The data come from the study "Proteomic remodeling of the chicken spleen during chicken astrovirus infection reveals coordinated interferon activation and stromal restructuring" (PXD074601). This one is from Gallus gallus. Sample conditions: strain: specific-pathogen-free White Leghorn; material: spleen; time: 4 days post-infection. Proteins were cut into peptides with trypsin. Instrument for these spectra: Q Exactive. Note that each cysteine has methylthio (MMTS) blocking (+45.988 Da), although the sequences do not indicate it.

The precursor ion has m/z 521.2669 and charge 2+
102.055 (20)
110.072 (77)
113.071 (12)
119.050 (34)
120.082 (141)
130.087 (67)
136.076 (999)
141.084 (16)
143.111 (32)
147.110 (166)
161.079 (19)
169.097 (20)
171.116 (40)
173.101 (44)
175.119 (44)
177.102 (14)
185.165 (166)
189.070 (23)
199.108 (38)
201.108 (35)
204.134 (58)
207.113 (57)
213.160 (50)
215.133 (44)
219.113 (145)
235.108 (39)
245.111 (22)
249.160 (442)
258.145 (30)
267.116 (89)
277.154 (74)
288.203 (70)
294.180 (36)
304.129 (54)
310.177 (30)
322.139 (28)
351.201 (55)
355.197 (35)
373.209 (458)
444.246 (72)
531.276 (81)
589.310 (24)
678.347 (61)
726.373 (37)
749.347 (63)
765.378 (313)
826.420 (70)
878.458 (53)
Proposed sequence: YLSFSAPEK (99%)
Theoretical neutral mass: 1040.5179 Da
Matched intensity: 66%
Protein match: non-specific serine/threonine protein kinase (PAK2, E1BS97)
Species: Gallus gallus
Order taken from the database: P7-K9
Marked peaks:
373.209  y3
444.246  y4
531.276  y5
678.347  y6
765.378  y7
878.458  y8
277.154  b2
130.087  y1-NH3
258.145  y2-H2O
355.197  y3-H2O
249.160  a2
169.097  internal AP
207.113  internal SF-CO
235.108  internal SF
304.129  internal SFS-H2O
322.139  internal SFS
102.055  E immonium
120.082  F immonium
136.076  Y immonium